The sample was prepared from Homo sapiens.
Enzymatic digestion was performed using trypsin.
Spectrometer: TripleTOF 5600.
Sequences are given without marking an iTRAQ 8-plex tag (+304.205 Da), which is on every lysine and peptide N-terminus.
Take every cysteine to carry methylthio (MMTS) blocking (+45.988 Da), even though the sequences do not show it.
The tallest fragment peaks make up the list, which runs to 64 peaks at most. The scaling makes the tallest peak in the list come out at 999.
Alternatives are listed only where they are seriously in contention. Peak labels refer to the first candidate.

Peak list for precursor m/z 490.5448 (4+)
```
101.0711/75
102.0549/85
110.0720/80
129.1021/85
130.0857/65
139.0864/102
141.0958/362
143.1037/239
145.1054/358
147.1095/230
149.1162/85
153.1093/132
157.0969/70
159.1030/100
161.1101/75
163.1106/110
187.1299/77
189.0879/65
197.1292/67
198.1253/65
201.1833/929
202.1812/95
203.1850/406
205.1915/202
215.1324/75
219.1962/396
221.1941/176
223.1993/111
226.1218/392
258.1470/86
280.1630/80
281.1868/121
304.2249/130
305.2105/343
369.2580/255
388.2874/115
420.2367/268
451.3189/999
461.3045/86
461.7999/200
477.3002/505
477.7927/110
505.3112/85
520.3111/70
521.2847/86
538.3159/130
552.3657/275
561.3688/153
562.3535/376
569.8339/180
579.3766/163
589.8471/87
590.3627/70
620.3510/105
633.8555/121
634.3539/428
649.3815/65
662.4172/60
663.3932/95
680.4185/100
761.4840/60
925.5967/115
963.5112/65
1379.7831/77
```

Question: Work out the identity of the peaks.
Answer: 451.3189: y1; 579.3766: y2; 369.2580: b1 2+; 461.7999: b3 2+; 505.3112: b4 2+; 569.8339: b5 2+; 634.3539: b6 2+; 562.3535: y2-NH3; 101.0711: immonium Q; 102.0549: immonium E; 305.2105: whole tag

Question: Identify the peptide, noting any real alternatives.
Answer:
* KGQSEEIQK - 99%